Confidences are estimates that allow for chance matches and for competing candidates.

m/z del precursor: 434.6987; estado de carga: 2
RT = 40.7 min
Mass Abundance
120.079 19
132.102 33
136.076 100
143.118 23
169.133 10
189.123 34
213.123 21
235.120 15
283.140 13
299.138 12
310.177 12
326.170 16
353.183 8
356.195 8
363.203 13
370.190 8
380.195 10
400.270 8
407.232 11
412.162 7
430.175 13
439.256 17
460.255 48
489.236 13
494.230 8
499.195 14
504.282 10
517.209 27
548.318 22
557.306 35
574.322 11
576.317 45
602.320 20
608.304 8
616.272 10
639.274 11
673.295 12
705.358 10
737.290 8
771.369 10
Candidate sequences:
* YEHSYGL (likely)
* M[+15.9949]PGQSYGL (unlikely)
More than one peptide fits the precursor and some of the fragments.
Observed mass: 867.383 Da
Interpreted peaks for the first candidate: y1+ (132.102) | y2+ (189.123) | b3+ (430.175) | b4+ (517.209) | b6+ (737.290) | b3-H2O+ (412.162) | b4-H2O+ (499.195) | Y immonium (136.076)

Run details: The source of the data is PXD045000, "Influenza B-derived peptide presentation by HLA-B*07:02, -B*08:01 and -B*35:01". The sample was sourced from Homo sapiens. Recorded for this sample: strain: C1R.B*35:01; material: B-lymphoblastoid cells; genotype: transfected with HLA-B*35:01; treatment: uninfected; extract: HLA class I peptides immunopurified with W6/32 antibody; fraction: pool 6. The peptides went into the measurement without being digested by a protease. Note that the instrument was Q Exactive.